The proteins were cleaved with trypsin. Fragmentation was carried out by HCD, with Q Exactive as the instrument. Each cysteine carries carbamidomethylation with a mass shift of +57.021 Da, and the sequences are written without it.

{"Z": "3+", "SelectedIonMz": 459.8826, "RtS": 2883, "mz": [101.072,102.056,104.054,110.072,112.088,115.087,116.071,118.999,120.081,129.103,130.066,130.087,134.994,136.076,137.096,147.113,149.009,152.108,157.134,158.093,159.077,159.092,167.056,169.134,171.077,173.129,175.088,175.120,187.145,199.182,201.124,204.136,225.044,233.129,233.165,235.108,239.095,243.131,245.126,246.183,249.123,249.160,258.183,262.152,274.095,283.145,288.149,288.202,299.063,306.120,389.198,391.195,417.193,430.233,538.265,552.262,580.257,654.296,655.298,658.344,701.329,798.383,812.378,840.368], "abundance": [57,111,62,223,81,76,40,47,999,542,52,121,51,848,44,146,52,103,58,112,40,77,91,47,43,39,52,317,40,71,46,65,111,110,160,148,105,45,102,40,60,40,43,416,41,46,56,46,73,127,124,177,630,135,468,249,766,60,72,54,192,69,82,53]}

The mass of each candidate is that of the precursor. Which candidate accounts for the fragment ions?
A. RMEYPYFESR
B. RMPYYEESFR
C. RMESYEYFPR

Candidate A. Looking at matched b and y ions, we get 10 for A, 4 for B and 3 for C.

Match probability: 99%
Assigned peaks: 102.06 immonium E | 104.05 immonium M | 112.09 immonium R-NH3 | 120.08 immonium F | 136.08 immonium Y | 158.09 y1-NH3 | 175.12 y1 | 245.13 y2-NH3 | 262.15 y2 | 288.15 b2 | 389.20 a3 | 391.20 y3 | 417.19 b3 | 538.27 y4 | 552.26 a4 | 580.26 b4 | 701.33 y5 | 798.38 y6 | 812.38 a6 | 840.37 b6